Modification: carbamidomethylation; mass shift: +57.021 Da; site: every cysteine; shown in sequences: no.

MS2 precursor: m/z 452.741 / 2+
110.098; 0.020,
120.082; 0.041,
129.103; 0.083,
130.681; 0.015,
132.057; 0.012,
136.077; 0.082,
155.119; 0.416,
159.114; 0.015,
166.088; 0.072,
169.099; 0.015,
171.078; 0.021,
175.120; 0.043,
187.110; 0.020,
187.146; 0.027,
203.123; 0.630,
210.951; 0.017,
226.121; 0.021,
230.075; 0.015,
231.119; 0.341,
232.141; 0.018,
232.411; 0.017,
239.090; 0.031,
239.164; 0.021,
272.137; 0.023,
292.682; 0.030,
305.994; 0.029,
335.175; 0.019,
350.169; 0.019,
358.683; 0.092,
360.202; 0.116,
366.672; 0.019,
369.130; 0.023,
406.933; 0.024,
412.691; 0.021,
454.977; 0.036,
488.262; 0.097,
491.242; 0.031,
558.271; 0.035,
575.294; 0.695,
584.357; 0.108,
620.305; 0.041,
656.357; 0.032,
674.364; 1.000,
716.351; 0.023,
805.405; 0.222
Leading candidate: VMVSQANR
Posterior probability: 0.99
Lower-ranked matches: none in contention
PTMs: none
Molecular formula: C36H65N13O12S
Theoretical neutral mass: 903.4596 Da
Matched intensity: 69%
Backbone bonds with an ion: 6 of 7
Ions assigned: 159.114 -> int VS-CO; 169.099 -> int VS-H2O; 175.120 -> y1; 187.110 -> int VS; 203.123 -> a2; 231.119 -> b2; 272.137 -> y2-NH3; 360.202 -> y3; 488.262 -> y4; 558.271 -> y5-NH3; 575.294 -> y5; 656.357 -> y6-H2O; 674.364 -> y6; 805.405 -> y7

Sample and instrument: Source organism: Homo sapiens. The proteins underwent trypsin digestion. These are HCD spectra.